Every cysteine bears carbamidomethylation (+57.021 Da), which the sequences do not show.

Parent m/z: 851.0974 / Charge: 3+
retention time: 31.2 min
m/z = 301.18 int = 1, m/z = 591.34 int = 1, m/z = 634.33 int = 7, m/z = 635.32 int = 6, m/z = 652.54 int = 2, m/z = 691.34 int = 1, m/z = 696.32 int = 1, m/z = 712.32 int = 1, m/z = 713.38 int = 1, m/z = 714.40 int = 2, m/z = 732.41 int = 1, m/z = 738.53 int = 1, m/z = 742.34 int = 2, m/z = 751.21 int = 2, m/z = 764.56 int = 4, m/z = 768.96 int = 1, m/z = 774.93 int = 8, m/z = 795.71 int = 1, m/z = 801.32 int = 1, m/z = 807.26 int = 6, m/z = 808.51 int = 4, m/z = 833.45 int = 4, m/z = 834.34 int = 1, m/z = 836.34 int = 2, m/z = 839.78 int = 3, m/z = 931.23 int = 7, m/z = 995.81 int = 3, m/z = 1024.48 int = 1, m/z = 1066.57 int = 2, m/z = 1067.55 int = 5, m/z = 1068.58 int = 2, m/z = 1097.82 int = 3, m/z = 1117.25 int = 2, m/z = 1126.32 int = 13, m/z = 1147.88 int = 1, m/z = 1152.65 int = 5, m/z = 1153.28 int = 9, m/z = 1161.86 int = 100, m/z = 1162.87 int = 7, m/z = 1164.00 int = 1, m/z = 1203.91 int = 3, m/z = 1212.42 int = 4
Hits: {"KNVIKEKYGKDATNVGDEGGFAPN": "90%"}
Elemental formula: C111H175N31O38
Monoisotopic mass: 2550.2714 Da
Explained intensity: 61%
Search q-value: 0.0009
Protein match: Alpha-enolase (ENO1, P06733)
Protein's organism: Homo sapiens
Labelled peaks: 652.54 b11 2+ | 807.26 b23 3+ | 808.51 y23 3+ | 931.23 b17 2+ | 995.81 b18 2+ | 1126.32 b21 2+ | 1152.65 b22-H2O 2+ | 1161.86 b22 2+ | 1212.42 y23 2+

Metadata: Taxonomy: Homo sapiens. Sample details: method: Orbitrap Fusion Lumos, chymotrypsin digest, CID. Digestion was done with chymotrypsin. The method of fragmentation was CID. Low-resolution MS/MS; allow 0.5 m/z on fragment masses.